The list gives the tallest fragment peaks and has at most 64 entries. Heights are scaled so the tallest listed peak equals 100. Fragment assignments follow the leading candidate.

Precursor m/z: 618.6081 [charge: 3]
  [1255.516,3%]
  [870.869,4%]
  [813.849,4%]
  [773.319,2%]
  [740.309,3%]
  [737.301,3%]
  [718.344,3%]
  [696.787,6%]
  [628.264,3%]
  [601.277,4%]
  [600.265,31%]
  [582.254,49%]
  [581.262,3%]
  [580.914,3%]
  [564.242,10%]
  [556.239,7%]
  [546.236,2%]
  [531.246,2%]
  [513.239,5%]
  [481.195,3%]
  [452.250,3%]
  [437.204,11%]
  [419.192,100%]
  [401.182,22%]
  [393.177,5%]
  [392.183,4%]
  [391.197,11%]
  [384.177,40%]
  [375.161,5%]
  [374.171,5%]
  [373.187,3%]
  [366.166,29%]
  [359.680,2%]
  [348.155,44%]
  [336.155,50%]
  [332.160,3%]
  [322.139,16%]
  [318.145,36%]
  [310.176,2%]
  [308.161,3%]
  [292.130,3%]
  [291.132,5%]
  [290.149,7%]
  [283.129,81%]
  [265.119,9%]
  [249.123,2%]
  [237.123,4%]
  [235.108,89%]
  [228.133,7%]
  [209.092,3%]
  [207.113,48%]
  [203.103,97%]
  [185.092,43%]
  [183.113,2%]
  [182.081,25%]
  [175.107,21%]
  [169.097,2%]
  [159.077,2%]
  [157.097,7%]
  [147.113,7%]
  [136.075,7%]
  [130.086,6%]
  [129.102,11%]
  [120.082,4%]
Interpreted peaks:
  147.11 y1+
  310.18 y2+
  452.25 y4+
  718.34 y6+
  359.68 y6++
  1255.52 y11+
  628.26 y11++
  696.79 y12++
  740.31 y13++
  813.85 y14++
  870.87 y15++
  580.91 y15+++
  228.13 b2+
  737.30 b13++
  129.10 y1-H2O+
  130.09 y1-NH3+
  120.08 F immonium
  136.08 Y immonium
First choice: LNFSHGDYSDHEAAYK
Conf.: high
Also possible: -
Modified residues: none
Elemental formula: C82H112N22O28
Precursor mass error: +0.4 ppm
Cleavages seen: 10 of 15
Precursor neutral mass: 1852.802 Da
Stretches of unproven order: G6-D10, H11-E12

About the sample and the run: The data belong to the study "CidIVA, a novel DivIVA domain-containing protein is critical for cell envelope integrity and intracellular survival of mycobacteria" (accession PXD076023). Sample details: organism: Mycobacterium smegmatis; material: cell lysate immunoprecipitate; treatment: anti-FLAG pull-down; time: 12 h growth. Digestion enzyme: trypsin. The mass spectrometer used was orbitrap, with HCD as the fragmentation method.